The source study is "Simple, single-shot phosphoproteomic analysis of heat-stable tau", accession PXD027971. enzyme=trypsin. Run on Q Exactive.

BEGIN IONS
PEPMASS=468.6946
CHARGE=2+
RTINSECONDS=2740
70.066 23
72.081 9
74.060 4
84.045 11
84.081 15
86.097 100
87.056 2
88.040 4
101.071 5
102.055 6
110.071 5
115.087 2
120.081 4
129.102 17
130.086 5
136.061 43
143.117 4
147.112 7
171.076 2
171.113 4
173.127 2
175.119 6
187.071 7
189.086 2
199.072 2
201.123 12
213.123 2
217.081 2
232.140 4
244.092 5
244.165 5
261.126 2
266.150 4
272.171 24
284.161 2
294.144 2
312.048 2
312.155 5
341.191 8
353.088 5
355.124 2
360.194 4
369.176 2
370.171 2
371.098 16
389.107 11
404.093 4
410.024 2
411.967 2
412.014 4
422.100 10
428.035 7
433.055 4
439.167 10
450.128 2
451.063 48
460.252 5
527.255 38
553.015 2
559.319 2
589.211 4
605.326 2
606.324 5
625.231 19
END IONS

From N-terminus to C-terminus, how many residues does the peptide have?
8 residues in total.

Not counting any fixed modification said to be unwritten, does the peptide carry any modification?
Modified: yes (cyclisation to pyroglutamate on the N-terminus and phosphorylation on S6).

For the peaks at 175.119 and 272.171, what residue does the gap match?
Delta = 97.052; match: proline (P) (residue mass 97.053).

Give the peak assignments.
70.066  imm P
84.045  a1
86.097  imm L/I
101.071  imm Q
102.055  imm E
143.117  LG-28 internal
171.076  a2
171.113  LG internal
173.127  SL-28 internal
175.119  y1
187.071  GE internal
199.072  b2
201.123  SL internal
272.171  y2
284.161  a3
294.144  b3-18
312.155  b3
341.191  y3-98
369.176  b4
439.167  y3
527.255  y5-98
625.231  y5

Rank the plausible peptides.
(-17.03)-QSLGES(+79.97)PR
Match probability: 0.99

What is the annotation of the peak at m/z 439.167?
The peak at m/z 439.167 is the ion y3, which here means the last 3 residues (SPR), charge 1+.

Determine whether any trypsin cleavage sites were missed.
No.

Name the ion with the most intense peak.
For m/z 86.097, the assignment is imm L/I: the immonium ion of leucine or isoleucine.